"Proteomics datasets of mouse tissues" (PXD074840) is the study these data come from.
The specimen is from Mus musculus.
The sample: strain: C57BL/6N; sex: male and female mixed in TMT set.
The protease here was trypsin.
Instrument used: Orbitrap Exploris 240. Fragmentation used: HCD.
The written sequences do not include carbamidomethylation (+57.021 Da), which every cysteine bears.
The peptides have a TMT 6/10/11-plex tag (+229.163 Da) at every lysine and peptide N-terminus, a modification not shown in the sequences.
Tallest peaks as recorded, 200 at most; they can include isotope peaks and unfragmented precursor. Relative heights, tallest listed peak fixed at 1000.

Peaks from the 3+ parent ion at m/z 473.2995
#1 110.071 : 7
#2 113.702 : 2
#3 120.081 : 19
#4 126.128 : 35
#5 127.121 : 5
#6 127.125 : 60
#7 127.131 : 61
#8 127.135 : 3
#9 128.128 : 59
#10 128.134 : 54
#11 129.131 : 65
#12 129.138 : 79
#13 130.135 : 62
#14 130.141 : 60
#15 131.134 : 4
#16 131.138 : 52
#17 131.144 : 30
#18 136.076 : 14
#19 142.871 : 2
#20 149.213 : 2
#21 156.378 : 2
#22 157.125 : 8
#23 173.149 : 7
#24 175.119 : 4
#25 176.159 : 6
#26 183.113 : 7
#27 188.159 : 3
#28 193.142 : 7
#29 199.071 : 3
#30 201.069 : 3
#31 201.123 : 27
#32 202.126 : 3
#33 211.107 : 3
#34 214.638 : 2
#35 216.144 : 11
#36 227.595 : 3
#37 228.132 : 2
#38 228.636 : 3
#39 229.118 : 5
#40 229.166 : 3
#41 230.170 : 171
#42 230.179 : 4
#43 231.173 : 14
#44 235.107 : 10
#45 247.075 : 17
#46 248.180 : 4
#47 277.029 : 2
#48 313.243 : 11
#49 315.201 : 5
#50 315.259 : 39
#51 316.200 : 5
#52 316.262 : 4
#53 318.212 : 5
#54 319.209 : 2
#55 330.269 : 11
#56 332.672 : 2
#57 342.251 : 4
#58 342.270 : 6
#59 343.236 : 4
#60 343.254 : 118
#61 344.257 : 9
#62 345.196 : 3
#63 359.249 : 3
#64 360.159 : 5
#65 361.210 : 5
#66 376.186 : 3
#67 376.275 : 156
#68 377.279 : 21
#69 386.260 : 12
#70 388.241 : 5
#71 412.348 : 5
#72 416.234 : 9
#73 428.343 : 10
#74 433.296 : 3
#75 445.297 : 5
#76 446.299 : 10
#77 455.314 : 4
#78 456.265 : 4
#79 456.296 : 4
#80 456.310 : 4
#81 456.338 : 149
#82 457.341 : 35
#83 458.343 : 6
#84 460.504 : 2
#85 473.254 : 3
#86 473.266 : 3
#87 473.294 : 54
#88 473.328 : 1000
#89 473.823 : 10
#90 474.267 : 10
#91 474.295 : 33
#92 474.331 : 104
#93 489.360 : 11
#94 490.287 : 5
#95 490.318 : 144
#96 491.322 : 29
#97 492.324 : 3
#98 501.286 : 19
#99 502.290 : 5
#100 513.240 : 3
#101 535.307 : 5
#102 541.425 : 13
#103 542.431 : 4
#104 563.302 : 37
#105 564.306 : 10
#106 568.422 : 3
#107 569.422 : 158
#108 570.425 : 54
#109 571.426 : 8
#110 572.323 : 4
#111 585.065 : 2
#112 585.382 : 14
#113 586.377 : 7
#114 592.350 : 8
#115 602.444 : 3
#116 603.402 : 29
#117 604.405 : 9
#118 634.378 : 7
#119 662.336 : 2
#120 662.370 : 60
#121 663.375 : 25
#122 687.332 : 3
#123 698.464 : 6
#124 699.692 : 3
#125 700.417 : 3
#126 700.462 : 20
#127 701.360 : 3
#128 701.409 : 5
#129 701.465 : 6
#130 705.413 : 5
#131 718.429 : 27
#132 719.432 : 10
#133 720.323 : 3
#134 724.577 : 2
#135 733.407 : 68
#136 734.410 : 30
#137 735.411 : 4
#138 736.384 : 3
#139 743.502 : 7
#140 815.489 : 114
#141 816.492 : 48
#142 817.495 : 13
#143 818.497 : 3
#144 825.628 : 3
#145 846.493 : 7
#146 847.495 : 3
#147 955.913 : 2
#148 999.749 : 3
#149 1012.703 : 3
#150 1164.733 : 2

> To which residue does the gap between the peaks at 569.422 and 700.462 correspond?
A gap of 131.040 fits methionine (M), residue mass 131.040.

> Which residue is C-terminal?
It is lysine (K).

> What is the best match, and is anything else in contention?
ILLMDLNK
Confidence: very high, 99%

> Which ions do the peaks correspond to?
376.275: y1 +K, 490.318: y2 +N, 603.402: y3 +L, 718.429: y4 +D, 343.254: b1 +I, 456.338: b2 +L, 569.422: b3 +L, 700.462: b4 +M, 815.489: b5 +D, 359.249: y1-NH3, 586.377: y3-NH3, 700.417: y4-H2O, 701.409: y4-NH3, 416.234: y5-H2O++, 315.259: a1, 428.343: a2, 541.425: a3, 201.123: internal DL-CO, 228.132: internal LN, 229.118: internal DL, 247.075: internal MD, 360.159: internal LMD, 230.170: tag ion, 126.128: reporter, 127.121: reporter, 127.125: reporter, 127.131: reporter, 127.135: reporter, 128.128: reporter, 128.134: reporter, 129.131: reporter, 129.138: reporter, 130.135: reporter, 130.141: reporter, 131.134: reporter, 131.138: reporter, 131.144: reporter, 202.126: internal DL-CO isotope, 231.173: tag ion isotope, 316.262: a1 isotope, 344.257: b1 isotope, 377.279: y1 isotope, 457.341: b2 isotope, 458.343: b2 2nd isotope, 491.322: y2 isotope, 492.324: y2 2nd isotope, 542.431: a3 isotope, 570.425: b3 isotope, 571.426: b3 2nd isotope, 604.405: y3 isotope, 701.465: b4 isotope, 719.432: y4 isotope, 816.492: b5 isotope, 817.495: b5 2nd isotope, 818.497: b5 3rd isotope

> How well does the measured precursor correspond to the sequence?
The computed m/z is 473.2999; the error is therefore -0.9 ppm.

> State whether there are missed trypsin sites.
There are none.